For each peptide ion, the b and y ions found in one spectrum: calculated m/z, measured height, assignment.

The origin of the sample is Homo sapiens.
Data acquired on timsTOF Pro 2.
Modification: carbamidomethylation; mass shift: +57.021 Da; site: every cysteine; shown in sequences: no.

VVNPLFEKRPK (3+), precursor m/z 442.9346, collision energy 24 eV
-----
459.282  67 (y7²⁺),
507.808  83 (y8²⁺),
528.362  100 (y4),
542.319  79 (b9²⁺),
564.830  97 (y9²⁺),
614.364  52 (y10²⁺),
657.404  38 (y5),
799.435  81 (b7),
804.473  11 (y6),
917.557  55 (y7),
1014.609  22 (y8)
-----

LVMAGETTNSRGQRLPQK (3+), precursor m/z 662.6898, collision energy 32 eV
-----
344.200  48 (b3),
592.336  87 (y10²⁺),
642.860  48 (y11²⁺),
693.384  92 (y12²⁺),
757.905  55 (y13²⁺),
786.416  100 (y14²⁺),
821.935  93 (y15²⁺),
887.455  66 (y16²⁺),
936.989  71 (y17²⁺)
-----

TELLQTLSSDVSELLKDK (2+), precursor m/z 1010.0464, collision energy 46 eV
-----
344.182  61 (b3),
390.235  17 (y3),
457.266  61 (b4),
585.324  48 (b5),
616.403  7 (y5),
686.372  85 (b6),
832.477  46 (y7),
886.488  83 (b8),
1088.547  48 (b10),
1133.605  100 (y10),
1220.637  37 (y11),
1333.721  34 (y12),
1562.827  52 (y14)
-----

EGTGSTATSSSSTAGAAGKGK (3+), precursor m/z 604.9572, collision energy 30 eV
-----
332.229  44 (y3),
460.288  47 (y5),
511.267  4 (y12²⁺),
554.783  52 (y13²⁺),
588.346  100 (y7),
604.257  41 (b7),
605.307  49 (y14²⁺),
640.826  41 (y15²⁺),
659.383  29 (y8),
691.350  23 (y16²⁺),
705.305  39 (b8),
734.866  23 (y17²⁺),
763.376  31 (y18²⁺),
813.900  14 (y19²⁺),
842.411  31 (y20²⁺),
847.463  24 (y10),
934.495  14 (y11),
1021.527  14 (y12)
-----

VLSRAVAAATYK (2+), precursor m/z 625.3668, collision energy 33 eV
-----
310.176  29 (y2),
411.224  39 (y3),
456.293  18 (b4),
482.261  26 (y4),
553.298  29 (y5),
624.335  23 (y6),
626.398  12 (b6),
697.436  24 (b7),
723.404  23 (y7),
768.473  33 (b8),
794.441  19 (y8),
839.510  36 (b9),
940.557  100 (b10),
1037.574  15 (y10),
1103.621  20 (b11),
1150.658  16 (y11)
-----

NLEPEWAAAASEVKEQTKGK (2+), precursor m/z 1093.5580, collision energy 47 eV
-----
690.378  30 (y6),
769.352  100 (b6),
840.389  47 (b7),
1053.500  35 (b10),
1133.616  53 (y10),
1204.653  47 (y11),
1346.727  44 (y13),
1417.765  24 (y14)
-----

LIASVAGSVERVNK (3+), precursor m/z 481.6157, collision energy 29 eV
-----
227.175  67 (b2),
261.156  73 (y2),
298.213  69 (b3),
360.224  62 (y3),
385.245  37 (b4),
444.749  99 (y8²⁺),
480.267  49 (y9²⁺),
484.313  49 (b5),
516.325  41 (y4),
529.801  52 (y10²⁺),
573.317  85 (y11²⁺),
608.836  49 (y12²⁺),
645.368  72 (y5),
699.404  56 (b8),
744.436  47 (y6),
831.468  92 (y7),
888.490  74 (y8),
959.527  100 (y9),
1058.595  62 (y10),
1145.627  32 (y11),
1216.664  13 (y12)
-----

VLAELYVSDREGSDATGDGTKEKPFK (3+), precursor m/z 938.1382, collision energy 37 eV
-----
413.239  52 (b4),
467.771  7 (y8²⁺),
639.838  100 (y12²⁺),
648.372  31 (y5),
689.387  65 (b6),
853.915  39 (b16²⁺),
875.487  53 (b8),
939.939  88 (b18²⁺),
990.514  67 (b9),
1012.980  7 (y19²⁺),
1146.615  57 (b10),
1147.543  74 (b22²⁺),
1300.627  76 (y24²⁺),
1534.738  50 (b14)
-----